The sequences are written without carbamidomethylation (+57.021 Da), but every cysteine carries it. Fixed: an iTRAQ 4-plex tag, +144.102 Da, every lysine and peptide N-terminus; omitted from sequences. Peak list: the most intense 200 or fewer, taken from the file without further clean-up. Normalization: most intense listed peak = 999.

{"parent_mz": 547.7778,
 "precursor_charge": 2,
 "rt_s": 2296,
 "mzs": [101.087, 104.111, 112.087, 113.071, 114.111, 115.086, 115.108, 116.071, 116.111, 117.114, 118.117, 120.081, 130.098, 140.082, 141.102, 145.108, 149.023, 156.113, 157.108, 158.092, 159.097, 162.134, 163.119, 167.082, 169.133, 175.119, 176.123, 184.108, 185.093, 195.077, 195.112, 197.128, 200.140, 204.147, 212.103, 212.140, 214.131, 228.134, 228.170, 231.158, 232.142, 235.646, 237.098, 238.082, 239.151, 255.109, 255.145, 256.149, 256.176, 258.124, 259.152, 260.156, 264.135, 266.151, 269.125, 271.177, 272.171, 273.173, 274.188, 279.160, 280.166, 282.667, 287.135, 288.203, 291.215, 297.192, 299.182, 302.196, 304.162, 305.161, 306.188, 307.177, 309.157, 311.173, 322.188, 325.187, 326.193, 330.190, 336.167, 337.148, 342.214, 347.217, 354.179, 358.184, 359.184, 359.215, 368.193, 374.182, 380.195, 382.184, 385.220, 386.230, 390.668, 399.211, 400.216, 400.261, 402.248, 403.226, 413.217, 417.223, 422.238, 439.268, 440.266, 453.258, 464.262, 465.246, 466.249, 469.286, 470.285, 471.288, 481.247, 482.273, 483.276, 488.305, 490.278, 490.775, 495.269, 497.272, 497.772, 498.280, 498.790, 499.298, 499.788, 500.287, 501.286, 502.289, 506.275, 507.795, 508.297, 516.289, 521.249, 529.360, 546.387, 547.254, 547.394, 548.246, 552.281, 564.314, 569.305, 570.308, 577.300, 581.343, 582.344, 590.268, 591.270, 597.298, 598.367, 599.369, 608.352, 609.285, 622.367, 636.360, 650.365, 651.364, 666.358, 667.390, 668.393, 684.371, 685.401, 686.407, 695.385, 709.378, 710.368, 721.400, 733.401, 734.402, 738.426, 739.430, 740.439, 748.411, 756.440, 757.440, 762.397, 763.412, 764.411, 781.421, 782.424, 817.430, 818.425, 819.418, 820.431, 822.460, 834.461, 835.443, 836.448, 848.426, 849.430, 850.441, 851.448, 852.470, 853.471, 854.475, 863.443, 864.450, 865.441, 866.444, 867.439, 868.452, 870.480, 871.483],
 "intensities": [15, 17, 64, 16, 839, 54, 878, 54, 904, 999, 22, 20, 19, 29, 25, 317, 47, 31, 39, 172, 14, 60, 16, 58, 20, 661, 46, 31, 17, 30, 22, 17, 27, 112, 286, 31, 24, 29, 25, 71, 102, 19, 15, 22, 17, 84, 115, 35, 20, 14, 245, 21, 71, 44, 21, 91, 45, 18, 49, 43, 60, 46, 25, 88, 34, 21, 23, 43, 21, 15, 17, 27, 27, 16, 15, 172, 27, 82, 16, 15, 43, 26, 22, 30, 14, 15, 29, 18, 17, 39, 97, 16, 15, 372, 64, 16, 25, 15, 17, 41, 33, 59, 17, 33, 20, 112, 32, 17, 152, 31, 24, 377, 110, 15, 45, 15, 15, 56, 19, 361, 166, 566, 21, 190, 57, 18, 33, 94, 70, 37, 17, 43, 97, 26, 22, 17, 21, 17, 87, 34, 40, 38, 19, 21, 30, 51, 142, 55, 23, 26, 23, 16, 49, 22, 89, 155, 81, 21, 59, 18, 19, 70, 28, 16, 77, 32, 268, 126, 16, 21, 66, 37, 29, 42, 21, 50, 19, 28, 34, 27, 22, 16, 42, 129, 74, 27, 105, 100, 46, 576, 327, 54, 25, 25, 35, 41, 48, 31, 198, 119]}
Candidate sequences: {"NAS(ph)VPNLR": "secure, 99%"}
Modified residues: phosphorylation on S3
Formula: C40[13C]3H76N14[15N]O16P
Mass error: +0.7 ppm
Bonds covered: 7 of 7
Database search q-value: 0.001
From protein: Mitochondrial fission regulator 1-like (MTFR1L, Q9H019)
Location: 101-108
Precursor neutral mass: 1093.541 Da
Order taken from the database: none
Fragment annotation: imm R-NH3 112.087, reporter ion 114.111, reporter ion 115.108, reporter ion 116.111, reporter ion 117.114, reporter ion M+1 118.117, whole tag 145.108, y1-H2O 157.108, y1-NH3 158.092, y1-NH3 M+1 159.097, int. VP-CO 169.133, y1 175.119, y1 M+1 176.123, int. PN-CO 184.108, int. VP 197.128, int. NL-CO 200.140, int. PN 212.103, int. NL 228.134, a1 231.158, b1 259.152, b1 M+1 260.156, y2-NH3 271.177, y2 288.203, a2 302.196, int. VPN 311.173, int. PNL 325.187, int. PNL M+1 326.193, b2 330.190, y6-H2O^2 374.182, y3-NH3 385.220, y3-NH3 M+1 386.230, b3-H3PO4 399.211, b3-H3PO4 M+1 400.216, y3 402.248, y4-NH3 482.273, y4-NH3 M+1 483.276, b4-H3PO4 498.280, parent-H3PO4^2 498.790, y4 499.298, y5-NH3 581.343, y5-NH3 M+1 582.344, y5 598.367, y5 M+1 599.369, y6-H3PO4 667.390, y6-H3PO4 M+1 668.393, b6-H3PO4 709.378, y7-H3PO4 738.426, y7-H3PO4 M+1 739.430, y7-H3PO4 M+2 740.439, b7-H3PO4 822.460

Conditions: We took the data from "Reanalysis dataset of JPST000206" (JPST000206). Organism(s): Homo sapiens. Sample conditions: strain: HCT116; material: cells; extract: IMAC phosphopeptide enrichment; itraq mix: metastatic clone (116, 117) and non-metastatic parent clone (114, 115). Protein digestion was performed with trypsin. The peptides were measured on LTQ Orbitrap Velos.